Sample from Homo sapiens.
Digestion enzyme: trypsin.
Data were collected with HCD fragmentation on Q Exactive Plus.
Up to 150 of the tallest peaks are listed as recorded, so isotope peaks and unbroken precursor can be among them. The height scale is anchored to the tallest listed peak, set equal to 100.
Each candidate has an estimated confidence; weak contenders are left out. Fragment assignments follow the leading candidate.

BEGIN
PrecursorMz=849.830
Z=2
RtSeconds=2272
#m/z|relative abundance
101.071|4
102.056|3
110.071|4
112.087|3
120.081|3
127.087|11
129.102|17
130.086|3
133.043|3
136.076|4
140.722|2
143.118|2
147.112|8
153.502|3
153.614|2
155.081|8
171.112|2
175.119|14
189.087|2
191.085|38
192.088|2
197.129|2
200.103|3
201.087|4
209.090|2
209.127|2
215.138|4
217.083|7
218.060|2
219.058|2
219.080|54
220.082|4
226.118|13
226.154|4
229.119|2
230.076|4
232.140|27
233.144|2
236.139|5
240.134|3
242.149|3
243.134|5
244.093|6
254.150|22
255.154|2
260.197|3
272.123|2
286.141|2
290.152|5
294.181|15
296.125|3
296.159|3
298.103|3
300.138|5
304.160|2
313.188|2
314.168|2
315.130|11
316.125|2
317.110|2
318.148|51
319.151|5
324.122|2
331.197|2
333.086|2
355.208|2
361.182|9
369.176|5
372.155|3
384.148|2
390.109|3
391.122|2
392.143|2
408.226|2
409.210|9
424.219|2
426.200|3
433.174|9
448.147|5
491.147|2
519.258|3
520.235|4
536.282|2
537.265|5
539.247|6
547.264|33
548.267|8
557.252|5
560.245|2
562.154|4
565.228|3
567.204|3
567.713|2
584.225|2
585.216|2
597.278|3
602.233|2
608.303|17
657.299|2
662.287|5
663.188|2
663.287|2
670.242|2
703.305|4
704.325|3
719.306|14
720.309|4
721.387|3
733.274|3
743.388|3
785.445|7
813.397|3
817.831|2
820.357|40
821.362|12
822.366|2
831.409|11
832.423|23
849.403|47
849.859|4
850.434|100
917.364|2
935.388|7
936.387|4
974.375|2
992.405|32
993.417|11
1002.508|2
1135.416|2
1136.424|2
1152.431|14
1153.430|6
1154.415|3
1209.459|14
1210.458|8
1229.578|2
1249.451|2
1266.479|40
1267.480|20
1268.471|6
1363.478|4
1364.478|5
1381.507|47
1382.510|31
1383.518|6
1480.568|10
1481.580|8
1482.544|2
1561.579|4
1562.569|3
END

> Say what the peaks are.
m/z 175.119: y1+ +R
m/z 232.140: y2+ +G
m/z 361.182: y3+ +E
m/z 547.264: y4+ +W
m/z 662.287: y5+ +D
m/z 719.306: y6+ +G
m/z 820.357: y7+ +T
m/z 935.388: y8+ +D
m/z 992.405: y9+ +G
m/z 1152.431: y10+ +C(cam)
m/z 1209.459: y11+ +G
m/z 1266.479: y12+ +G
m/z 1381.507: y13+ +D
m/z 1480.568: y14+ +V
m/z 219.080: b2+ +M(ox)A
m/z 318.148: b3+ +V
m/z 433.174: b4+ +D
m/z 917.364: y8-H2O+
m/z 1135.416: y10-NH3+
m/z 567.713: y10-H2O++
m/z 1249.451: y12-NH3+
m/z 1364.478: y13-NH3+
m/z 155.081: b2-CH4SO+
m/z 254.150: b3-CH4SO+
m/z 300.138: b3-H2O+
m/z 369.176: b4-CH4SO+
m/z 426.200: b5-CH4SO+
m/z 191.085: a2+
m/z 290.152: a3+
m/z 817.831: prec-CH4SO++
m/z 143.118: int(AV-CO)
m/z 171.112: int(AV)
m/z 189.087: int(DT-CO)
m/z 217.083: int(DT)
m/z 218.060: int(GC(cam))
m/z 230.076: int(DGG)
m/z 272.123: int(VDG)
m/z 286.141: int(AVD)
m/z 333.086: int(C(cam)GD)
m/z 390.109: int(DGGC(cam))
m/z 102.056: imm(E)
m/z 112.087: imm(R-NH3)
m/z 133.043: imm(C(cam))
m/z 192.088: a2+ isotope
m/z 220.082: b2+ isotope
m/z 233.144: y2+ isotope
m/z 255.154: b3-CH4SO+ isotope
m/z 319.151: b3+ isotope
m/z 548.267: y4+ isotope
m/z 663.287: y5+ isotope
m/z 720.309: y6+ isotope
m/z 821.362: y7+ isotope
m/z 822.366: y7+ 2nd isotope
m/z 936.387: y8+ isotope
m/z 993.417: y9+ isotope
m/z 1136.424: y10-NH3+ isotope
m/z 1153.430: y10+ isotope
m/z 1210.458: y11+ isotope
m/z 1267.480: y12+ isotope
m/z 1382.510: y13+ isotope
m/z 1383.518: y13+ 2nd isotope
m/z 1481.580: y14+ isotope

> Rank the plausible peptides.
M(ox)AVDGGC(cam)GDTGDWEGR [99%]

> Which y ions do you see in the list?
y1, y2, y3, y4, y5, y6, y7, y8, y9, y10, y11, y12, y13 and y14.